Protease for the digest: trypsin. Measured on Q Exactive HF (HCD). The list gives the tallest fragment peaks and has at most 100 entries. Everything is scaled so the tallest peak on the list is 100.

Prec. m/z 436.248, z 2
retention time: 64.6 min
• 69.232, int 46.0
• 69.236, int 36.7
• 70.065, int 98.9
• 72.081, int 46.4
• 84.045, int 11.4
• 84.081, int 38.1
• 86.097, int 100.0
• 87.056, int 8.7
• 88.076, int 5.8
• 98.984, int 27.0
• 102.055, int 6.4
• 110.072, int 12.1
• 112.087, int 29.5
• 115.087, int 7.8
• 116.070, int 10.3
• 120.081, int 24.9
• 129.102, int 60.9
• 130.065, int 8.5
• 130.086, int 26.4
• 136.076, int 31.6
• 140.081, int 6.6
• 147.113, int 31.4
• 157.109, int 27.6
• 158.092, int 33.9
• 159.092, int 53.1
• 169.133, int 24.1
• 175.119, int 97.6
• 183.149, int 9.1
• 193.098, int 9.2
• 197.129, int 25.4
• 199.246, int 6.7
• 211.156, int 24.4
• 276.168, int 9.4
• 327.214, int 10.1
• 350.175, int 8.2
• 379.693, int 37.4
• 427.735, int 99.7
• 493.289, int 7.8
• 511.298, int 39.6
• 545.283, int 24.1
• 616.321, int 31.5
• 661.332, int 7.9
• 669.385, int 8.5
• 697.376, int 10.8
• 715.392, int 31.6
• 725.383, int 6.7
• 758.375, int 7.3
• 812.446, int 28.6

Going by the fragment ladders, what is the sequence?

With a charge of 2+, the precursor at m/z 436.248 amounts to 870.481 Da as a neutral molecule.

Here is the y series, read from the C-terminus and starting from water plus a proton (19.018):
y1 175.119: +156.101 = R
y 545.283: +370.164 = an open gap
y 616.321: +71.038 = A
y 715.392: +99.071 = V
Interval from the last y ion to the full peptide (MH+): 156.10 = R

b ladder as read from the N-terminus, with a proton (1.007) as the base:
b 327.214: +326.207 = an open gap
b 511.298: +184.084 = tentatively P + S, order unknown
b 697.376: +186.078 = W
What is left from the last b ion to MH+ less water: 156.10 = R

These steps get as far as RVA<184.084>WR, leaving the gaps open.

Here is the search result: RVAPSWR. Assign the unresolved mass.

PS accounts for the 184.084 gap (calc. 184.085).
Total: 870.482 Da calculated, 870.481 Da from the precursor.

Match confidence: firm
Marked peaks:
- 70.065: imm P
- 72.081: imm V
- 112.087: imm R-NH3
- 157.109: y1-H2O
- 158.092: y1-NH3
- 159.092: imm W
- 175.119: y1
- 327.214: b3
- 427.735: parent-NH3^2
- 493.289: b5-H2O
- 511.298: b5
- 545.283: y4
- 616.321: y5
- 669.385: a6
- 697.376: b6
- 715.392: y6